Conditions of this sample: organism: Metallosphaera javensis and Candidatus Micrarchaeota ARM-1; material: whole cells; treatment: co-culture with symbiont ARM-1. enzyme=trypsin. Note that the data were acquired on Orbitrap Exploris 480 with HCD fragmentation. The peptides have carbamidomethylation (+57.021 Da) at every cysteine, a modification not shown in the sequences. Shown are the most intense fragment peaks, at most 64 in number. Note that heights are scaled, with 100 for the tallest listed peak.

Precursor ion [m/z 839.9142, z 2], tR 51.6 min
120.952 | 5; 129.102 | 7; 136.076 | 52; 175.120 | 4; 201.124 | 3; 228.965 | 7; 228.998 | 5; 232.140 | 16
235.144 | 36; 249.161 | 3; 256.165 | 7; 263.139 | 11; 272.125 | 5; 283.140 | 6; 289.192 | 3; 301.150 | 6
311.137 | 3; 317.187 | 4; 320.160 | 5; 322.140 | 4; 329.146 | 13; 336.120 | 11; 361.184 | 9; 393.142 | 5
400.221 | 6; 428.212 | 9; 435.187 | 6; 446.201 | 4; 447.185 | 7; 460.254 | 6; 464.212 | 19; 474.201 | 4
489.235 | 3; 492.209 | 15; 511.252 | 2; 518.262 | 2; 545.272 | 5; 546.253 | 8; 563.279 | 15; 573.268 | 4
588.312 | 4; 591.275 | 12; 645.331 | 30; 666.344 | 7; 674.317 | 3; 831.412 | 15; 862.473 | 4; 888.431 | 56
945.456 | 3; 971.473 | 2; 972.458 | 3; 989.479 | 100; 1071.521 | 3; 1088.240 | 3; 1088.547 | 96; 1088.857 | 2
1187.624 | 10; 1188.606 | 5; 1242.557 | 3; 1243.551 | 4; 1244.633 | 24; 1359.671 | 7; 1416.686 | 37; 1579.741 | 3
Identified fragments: 136.076 (imm Y) | 175.120 (y1) | 201.124 (int VT) | 232.140 (y2) | 235.144 (a2) | 256.165 (int GVV) | 263.139 (b2) | 272.125 (int DGV) | 320.160 (b3) | 329.146 (int GDGV) | 336.120 (int YGD) | 361.184 (y3) | 393.142 (int YGDG) | 435.187 (b4) | 460.254 (y4) | 464.212 (a5) | 474.201 (b5-H2O) | 492.209 (b5) | 563.279 (a6) | 573.268 (b6-H2O) | 588.312 (y5) | 591.275 (b6) | 645.331 (y6) | 831.412 (y7) | 888.431 (y8) | 971.473 (y9-H2O) | 972.458 (y9-NH3) | 989.479 (y9) | 1071.521 (y10-NH3) | 1088.547 (y10) | 1187.624 (y11) | 1244.633 (y12) | 1359.671 (y13) | 1416.686 (y14) | 1579.741 (y15)
Plausible peptides:
1. VYGDGVVTGWGQVEGR (0.99)
Modified residues: none
Chemical formula: C74H111N21O24
Precursor error: +1.6 ppm
Intensity explained: 83%
Neutral mass: 1677.814 Da
Residues the ladder does not order: none